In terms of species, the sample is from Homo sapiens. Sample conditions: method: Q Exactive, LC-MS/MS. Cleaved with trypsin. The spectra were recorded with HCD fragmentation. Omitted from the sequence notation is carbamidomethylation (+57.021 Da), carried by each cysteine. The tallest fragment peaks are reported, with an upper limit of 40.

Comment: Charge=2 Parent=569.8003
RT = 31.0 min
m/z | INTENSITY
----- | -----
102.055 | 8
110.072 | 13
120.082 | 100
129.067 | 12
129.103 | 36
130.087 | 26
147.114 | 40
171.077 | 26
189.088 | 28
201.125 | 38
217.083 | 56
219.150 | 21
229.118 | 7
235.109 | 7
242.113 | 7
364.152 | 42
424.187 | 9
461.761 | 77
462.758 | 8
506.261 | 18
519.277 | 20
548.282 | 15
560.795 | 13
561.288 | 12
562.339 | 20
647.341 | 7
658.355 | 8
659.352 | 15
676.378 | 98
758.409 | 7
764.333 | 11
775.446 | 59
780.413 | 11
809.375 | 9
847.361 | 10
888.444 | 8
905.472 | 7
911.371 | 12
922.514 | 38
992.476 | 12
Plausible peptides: {"TDFVNSRTAK": "high, 99%"}
Mods: none; Elemental formula: C48H79N15O17; Precursor error: +7.2 ppm; Explained intensity: 75%; Cleavages seen: 6 of 9; Protein's organism: Homo sapiens; Observed mass: 1137.586 Da; Order taken from the database: S6-A9
Labelled peaks: imm F (120.082), y1-H2O (129.103), y1-NH3 (130.087), y1 (147.114), a2 (189.088), y2-NH3 (201.125), b2 (217.083), b3 (364.152), y8 2+ (461.761), y9 2+ (519.277), parent-H2O 2+ (560.795), parent-NH3 2+ (561.288), y5 (562.339), y6-NH3 (659.352), y6 (676.378), y7 (775.446), y8 (922.514), b9 (992.476)